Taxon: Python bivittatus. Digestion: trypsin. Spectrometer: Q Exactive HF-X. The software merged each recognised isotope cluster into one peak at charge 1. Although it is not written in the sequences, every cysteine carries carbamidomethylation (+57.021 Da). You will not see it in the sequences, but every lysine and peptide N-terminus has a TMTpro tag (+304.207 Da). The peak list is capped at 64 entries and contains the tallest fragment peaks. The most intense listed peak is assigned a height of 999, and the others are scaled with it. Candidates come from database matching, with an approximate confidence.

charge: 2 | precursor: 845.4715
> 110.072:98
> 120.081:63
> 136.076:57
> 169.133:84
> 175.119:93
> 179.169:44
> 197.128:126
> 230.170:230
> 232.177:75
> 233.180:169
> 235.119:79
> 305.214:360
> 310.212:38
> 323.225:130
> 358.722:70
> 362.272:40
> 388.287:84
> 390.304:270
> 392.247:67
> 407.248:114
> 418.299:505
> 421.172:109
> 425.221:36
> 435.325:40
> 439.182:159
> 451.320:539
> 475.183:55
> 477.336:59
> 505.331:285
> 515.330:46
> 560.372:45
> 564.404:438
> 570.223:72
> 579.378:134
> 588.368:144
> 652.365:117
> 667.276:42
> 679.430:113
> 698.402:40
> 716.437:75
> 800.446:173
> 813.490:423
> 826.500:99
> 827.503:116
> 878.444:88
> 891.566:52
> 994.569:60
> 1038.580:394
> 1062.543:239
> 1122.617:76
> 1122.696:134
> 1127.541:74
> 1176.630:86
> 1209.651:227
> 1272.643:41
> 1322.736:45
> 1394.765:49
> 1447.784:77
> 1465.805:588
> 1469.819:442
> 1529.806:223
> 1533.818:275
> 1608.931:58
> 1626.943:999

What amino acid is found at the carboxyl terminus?
It is lysine (K).

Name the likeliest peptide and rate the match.
#1 ISM[Oxidation]PDFDLK (0.99)

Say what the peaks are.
{"451.32": "y1", "564.40": "y2", "679.43": "y3", "826.50": "y4", "1038.58": "y6", "1272.64": "y8", "418.30": "b1", "505.33": "b2", "652.37": "b3", "588.37": "b3-64", "800.45": "b5-64", "1062.54": "b7-64", "390.30": "a1", "477.34": "a2", "475.18": "internal PDFD", "120.08": "F immonium", "305.21": "tag ion"}

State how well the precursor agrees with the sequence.
Error -1.2 ppm vs. calculated m/z 845.4725.